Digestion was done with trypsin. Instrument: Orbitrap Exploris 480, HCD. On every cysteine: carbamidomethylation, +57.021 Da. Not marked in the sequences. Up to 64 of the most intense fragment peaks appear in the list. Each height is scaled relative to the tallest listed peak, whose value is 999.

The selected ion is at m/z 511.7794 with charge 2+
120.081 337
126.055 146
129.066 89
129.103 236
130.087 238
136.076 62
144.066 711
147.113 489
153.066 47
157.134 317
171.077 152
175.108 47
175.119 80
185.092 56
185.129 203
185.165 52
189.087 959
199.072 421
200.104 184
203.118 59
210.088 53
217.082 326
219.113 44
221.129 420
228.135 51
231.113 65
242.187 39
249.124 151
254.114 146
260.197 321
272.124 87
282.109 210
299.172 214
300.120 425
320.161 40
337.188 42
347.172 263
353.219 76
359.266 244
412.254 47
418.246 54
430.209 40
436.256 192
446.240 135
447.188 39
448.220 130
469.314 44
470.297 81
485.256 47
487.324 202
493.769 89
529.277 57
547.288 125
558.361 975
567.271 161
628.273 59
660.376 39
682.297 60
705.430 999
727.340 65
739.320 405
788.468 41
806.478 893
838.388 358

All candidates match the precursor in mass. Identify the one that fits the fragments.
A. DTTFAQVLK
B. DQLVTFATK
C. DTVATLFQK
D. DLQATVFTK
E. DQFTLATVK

Best fit: A
b and y ions matched in the spectrum: 9 for A, 1 for B, 3 for C, 1 for D and 1 for E.

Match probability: 99%
Ion assignments: 147.113 is y1, 260.197 is y2, 359.266 is y3, 487.324 is y4, 558.361 is y5, 705.430 is y6, 353.219 is y6++, 806.478 is y7, 217.082 is b2, 129.103 is y1-H2O, 130.087 is y1-NH3, 242.187 is y2-H2O, 469.314 is y4-H2O, 470.297 is y4-NH3, 788.468 is y7-H2O, 199.072 is b2-H2O, 300.120 is b3-H2O, 447.188 is b4-H2O, 189.087 is a2, 200.104 is int AQ, 219.113 is int FA, 221.129 is int TF-CO, 228.135 is int QV, 231.113 is int TF-H2O, 249.124 is int TF, 299.172 is int AQV, 320.161 is int TFA, 347.172 is int FAQ, 412.254 is int AQVL, 446.240 is int FAQV, 448.220 is int TFAQ, 120.081 is F immonium